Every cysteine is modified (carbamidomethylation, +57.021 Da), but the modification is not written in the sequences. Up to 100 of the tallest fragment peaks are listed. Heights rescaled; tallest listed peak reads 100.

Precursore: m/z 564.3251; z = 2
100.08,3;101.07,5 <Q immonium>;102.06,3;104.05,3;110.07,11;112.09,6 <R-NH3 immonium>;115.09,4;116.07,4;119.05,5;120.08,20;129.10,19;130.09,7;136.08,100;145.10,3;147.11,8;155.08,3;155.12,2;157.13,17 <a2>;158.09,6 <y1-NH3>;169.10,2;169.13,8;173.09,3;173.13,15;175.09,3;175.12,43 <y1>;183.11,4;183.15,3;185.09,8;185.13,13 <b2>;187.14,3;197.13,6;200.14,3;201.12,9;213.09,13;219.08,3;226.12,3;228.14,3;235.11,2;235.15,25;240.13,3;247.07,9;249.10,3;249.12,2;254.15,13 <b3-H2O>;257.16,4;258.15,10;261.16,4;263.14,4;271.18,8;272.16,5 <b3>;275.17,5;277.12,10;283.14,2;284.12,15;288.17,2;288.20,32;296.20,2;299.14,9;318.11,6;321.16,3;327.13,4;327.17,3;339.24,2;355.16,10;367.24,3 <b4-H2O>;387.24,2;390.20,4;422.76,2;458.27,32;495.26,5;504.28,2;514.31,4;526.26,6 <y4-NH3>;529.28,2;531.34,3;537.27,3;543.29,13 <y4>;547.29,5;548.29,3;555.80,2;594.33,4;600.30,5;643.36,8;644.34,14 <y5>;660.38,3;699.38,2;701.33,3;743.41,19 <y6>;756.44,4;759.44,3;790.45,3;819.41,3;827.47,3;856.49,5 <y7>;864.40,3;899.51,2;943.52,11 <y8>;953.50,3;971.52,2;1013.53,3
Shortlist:
1. ALSIVTPE(me)QR (0.85)
Modified residues: methylation on E8 | Chemical formula: C49H86N14O16 | Precursor error: +0.9 ppm | Cleavages seen: 6 of 9 | Protein: Farnesyl pyrophosphate synthase (fpp, Q92250) | Location: 266-275 | Neutral mass: 1126.636 Da | Order not fixed by the main ion series: A1-L2, P7-Q9

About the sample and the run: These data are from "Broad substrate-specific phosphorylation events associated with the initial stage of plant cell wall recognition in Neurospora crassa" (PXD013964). This one is from Neurospora crassa. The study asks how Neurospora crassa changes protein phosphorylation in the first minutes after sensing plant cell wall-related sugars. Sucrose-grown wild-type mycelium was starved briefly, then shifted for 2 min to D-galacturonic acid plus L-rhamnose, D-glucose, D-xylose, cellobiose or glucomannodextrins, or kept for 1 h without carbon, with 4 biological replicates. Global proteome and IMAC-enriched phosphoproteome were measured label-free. Experimental condition: strain: FGSC 2489; genotype: wild type; medium: Vogel's salts, pre-grown on 2% sucrose; treatment: cellobiose; dose: 0.5%; time: 2 minute. Digestion protease: trypsin. Source instrument: Q Exactive.